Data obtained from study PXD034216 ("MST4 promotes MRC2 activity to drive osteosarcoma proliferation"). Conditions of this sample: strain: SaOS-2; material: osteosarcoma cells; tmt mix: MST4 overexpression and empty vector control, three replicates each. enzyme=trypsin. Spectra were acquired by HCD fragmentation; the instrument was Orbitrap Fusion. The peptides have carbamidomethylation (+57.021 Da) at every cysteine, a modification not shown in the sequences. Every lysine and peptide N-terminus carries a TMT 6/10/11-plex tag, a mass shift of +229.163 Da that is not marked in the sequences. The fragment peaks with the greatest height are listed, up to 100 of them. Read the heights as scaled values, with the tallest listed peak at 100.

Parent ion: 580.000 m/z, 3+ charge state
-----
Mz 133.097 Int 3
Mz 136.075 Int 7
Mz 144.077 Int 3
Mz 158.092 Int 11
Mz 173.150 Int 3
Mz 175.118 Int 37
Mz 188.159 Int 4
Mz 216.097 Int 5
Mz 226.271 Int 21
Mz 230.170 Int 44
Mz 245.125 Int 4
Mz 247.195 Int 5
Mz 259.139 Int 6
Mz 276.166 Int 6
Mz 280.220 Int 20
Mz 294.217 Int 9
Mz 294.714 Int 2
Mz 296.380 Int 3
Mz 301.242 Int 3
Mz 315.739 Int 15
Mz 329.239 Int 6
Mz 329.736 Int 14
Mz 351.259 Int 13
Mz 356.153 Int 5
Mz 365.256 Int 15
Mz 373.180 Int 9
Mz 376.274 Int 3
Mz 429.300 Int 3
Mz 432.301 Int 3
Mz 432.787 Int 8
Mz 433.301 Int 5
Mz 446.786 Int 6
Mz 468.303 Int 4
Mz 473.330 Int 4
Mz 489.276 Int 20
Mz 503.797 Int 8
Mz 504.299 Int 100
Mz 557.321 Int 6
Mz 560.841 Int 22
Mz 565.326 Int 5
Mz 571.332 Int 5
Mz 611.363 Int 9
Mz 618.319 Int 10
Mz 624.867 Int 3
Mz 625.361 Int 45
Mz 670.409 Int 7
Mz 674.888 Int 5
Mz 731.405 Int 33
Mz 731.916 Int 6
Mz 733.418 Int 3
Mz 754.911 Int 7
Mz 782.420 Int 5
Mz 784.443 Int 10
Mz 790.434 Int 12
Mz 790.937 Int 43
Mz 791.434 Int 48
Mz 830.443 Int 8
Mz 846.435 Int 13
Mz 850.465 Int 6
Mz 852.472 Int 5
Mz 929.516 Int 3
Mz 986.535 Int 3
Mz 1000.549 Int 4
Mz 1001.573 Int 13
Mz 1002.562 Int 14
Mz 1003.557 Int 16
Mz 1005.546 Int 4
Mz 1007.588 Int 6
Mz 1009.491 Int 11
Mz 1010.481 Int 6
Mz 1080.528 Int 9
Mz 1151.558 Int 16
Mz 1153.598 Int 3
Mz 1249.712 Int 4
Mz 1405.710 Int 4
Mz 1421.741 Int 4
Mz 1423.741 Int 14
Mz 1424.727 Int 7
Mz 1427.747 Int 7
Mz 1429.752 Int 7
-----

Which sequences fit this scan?
1. KAAYDIEVNTR | 0.99

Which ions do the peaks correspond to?
175.118  y1
276.166  y2
489.276  y4
618.319  y5
731.405  y6
846.435  y7
1009.491  y8
1080.528  y9
1151.558  y10
294.217  b1 2+
329.736  b2 2+
365.256  b3 2+
446.786  b4 2+
1007.588  b5
504.299  b5 2+
560.841  b6 2+
1249.712  b7
625.361  b7 2+
731.916  b9 2+
158.092  y1-NH3
259.139  y2-NH3
373.180  y3-NH3
216.097  int(NT)
136.075  imm(Y)
230.170  tag ion

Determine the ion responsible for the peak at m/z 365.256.
The ion at m/z 365.256 is b3 2+, corresponding to the first 3 residues (KAA), charge 2+.

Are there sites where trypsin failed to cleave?
Cleavage was missed after K1, for a total of 1.

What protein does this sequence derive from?
Flotillin-1 (FLOT1, O75955), residues 220 to 230.